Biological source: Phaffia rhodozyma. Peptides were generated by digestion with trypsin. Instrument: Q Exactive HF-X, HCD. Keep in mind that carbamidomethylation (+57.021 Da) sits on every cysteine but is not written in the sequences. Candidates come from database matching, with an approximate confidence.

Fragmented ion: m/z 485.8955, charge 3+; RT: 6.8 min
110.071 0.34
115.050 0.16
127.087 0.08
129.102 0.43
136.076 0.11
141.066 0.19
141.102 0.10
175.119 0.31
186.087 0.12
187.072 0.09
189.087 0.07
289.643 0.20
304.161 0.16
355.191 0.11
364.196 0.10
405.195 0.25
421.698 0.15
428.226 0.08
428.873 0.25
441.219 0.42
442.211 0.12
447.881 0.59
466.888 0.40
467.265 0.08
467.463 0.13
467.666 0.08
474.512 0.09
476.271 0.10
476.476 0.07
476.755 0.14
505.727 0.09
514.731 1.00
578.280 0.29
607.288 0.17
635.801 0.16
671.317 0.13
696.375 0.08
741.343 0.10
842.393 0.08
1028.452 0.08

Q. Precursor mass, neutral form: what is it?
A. 1454.665 Da, i.e. (m/z − 1.00728) × 3.

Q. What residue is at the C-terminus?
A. R (arginine).

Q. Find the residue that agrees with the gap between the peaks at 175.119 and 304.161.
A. For a gap of 129.042, the match is glutamate (E), with residue mass 129.043.

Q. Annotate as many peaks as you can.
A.
  175.119 y1 +R
  304.161 y2 +E
  441.219 y3 +H
  578.280 y4 +H
  289.643 y4 2+
  741.343 y5 +Y
  842.393 y6 +T
  421.698 y6 2+
  1028.452 y8 +GE
  514.731 y8 2+
  635.801 y9 2+ +K[+114.0429]
  671.317 y10 2+ +A
  447.881 y10 3+
  466.888 y11 3+ +G
  115.050 b2 +GG
  186.087 b3 +A
  428.226 b4 +K[+114.0429]
  505.727 y8-H2O 2+
  187.072 internal-GE
  110.071 imm H
  136.076 imm Y

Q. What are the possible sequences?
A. GGAK[+114.0429]GETYHHER
Chance of being right: 0.99